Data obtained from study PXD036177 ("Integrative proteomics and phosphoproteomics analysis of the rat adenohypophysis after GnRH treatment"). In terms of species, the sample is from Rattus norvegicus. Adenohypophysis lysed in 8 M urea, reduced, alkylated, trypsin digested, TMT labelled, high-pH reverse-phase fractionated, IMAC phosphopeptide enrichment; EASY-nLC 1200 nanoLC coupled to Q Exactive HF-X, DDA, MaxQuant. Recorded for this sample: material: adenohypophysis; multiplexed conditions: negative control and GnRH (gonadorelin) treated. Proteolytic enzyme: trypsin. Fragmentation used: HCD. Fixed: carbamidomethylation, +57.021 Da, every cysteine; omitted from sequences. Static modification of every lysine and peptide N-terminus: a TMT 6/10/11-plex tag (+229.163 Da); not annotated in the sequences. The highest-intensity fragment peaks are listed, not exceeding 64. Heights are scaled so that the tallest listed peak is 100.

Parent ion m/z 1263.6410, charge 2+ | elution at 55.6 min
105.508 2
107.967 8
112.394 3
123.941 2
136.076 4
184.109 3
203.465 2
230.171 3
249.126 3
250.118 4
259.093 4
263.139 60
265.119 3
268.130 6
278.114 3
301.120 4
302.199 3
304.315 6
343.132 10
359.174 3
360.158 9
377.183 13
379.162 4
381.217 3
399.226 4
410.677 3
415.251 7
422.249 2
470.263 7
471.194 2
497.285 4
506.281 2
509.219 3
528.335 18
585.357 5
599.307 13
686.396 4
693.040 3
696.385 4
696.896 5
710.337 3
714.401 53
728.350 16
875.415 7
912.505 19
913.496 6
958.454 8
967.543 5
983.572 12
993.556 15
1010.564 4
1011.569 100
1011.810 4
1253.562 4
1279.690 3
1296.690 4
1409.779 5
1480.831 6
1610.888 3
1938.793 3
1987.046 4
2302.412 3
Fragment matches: 263.139 (y2 +PF); 377.183 (y3 +N); 415.251 (b2 +NA); 528.335 (b3 +I); 585.357 (b4 +G); 714.401 (b5 +E); 912.505 (b7 +PT); 1011.569 (b8 +V); 1296.690 (b11 +PST); 1409.779 (b12 +L); 1480.831 (b13 +A); 359.174 (y3-H2O); 360.158 (y3-NH3); 696.385 (b5-H2O); 993.556 (b8-H2O); 983.572 (a8); 249.126 (internal-FT); 250.118 (internal-YN-CO); 259.093 (internal-EE); 265.119 (internal-TY); 278.114 (internal-YN); 379.162 (internal-TYN); 399.226 (internal-PSTL); 470.263 (internal-PSTLA); 599.307 (internal-PSTLAE); 136.076 (Imm-Y); 230.171 (intact tag)
First choice: NAIGEPTVPSTLAEEFTYNPF, probability 99%
Modified residues: only the fixed ones | Molecular formula: C113[13C]4H173N24[15N]O37 | Calculated mass: 2525.2529 Da | Precursor error: +5.8 ppm | Source protein: Hydroxyacylglutathione hydrolase, mitochondrial (Hagh, O35952) | Location: 253-273 | Observed mass: 2525.267 Da | Residues the ladder does not order: N1-A2, P6-T7, P9-T11, E14-Y18, P20-F21